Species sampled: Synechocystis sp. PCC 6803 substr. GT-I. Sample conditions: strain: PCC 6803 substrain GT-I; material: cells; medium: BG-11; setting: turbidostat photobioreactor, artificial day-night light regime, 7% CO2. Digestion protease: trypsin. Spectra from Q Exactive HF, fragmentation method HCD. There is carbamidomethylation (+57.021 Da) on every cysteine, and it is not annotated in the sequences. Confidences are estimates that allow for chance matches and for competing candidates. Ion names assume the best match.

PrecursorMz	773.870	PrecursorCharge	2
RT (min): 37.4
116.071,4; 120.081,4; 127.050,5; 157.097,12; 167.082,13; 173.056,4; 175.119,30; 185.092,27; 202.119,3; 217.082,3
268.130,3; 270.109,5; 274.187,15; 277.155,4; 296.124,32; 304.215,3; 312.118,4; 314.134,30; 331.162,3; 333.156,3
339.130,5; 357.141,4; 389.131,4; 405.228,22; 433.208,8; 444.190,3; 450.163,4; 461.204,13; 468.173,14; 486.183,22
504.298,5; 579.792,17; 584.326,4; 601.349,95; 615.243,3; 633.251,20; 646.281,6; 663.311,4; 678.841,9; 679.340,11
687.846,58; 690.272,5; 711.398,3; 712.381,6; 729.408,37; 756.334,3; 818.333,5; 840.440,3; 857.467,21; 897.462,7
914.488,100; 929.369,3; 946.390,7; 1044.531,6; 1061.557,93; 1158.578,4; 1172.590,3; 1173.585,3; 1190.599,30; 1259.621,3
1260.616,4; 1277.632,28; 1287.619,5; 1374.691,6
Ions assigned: 175.12 [y1] | 274.19 [y2] | 405.23 [y3] | 504.30 [y4] | 601.35 [y5] | 729.41 [y6] | 857.47 [y7] | 914.49 [y8] | 1061.56 [y9] | 1190.60 [y10] | 1277.63 [y11] | 1374.69 [y12] | 687.85 [y12²⁺] | 173.06 [b2] | 270.11 [b3] | 357.14 [b4] | 486.18 [b5] | 633.25 [b6] | 690.27 [b7] | 818.33 [b8] | 946.39 [b9] | 584.33 [y5-NH3] | 712.38 [y6-NH3] | 840.44 [y7-NH3] | 897.46 [y8-NH3] | 1044.53 [y9-NH3] | 1172.59 [y10-H2O] | 1259.62 [y11-H2O] | 1260.62 [y11-NH3] | 678.84 [y12-H2O²⁺] | 339.13 [b4-H2O] | 468.17 [b5-H2O] | 615.24 [b6-H2O] | 929.37 [b9-NH3] | 157.10 [int. PS-CO] | 167.08 [int. PS-H2O] | 185.09 [int. PS] | 217.08 [int. SE] | 296.12 [int. PSE-H2O] | 314.13 [int. PSE] | 333.16 [int. FGQ] | 461.20 [int. PSEF] | 646.28 [int. PSEFGQ] | 120.08 [immonium F] | 679.34 [y12-H2O²⁺ 13C] | 1173.59 [y10-H2O 13C]
Best hit: GDPSEFGQQPVMVR
Estimated confidence: 99%
Chemical formula: C66H103N19O22S | Calculated mass: 1545.7246 Da | Cleavages seen: 12 of 13 | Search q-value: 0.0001 | Protein match: Riboflavin biosynthesis protein RibBA (ribBA, P74104) | Protein positions: 242-255 | Taxon: Synechocystis sp. | Order not shown by the fragments: G1-D2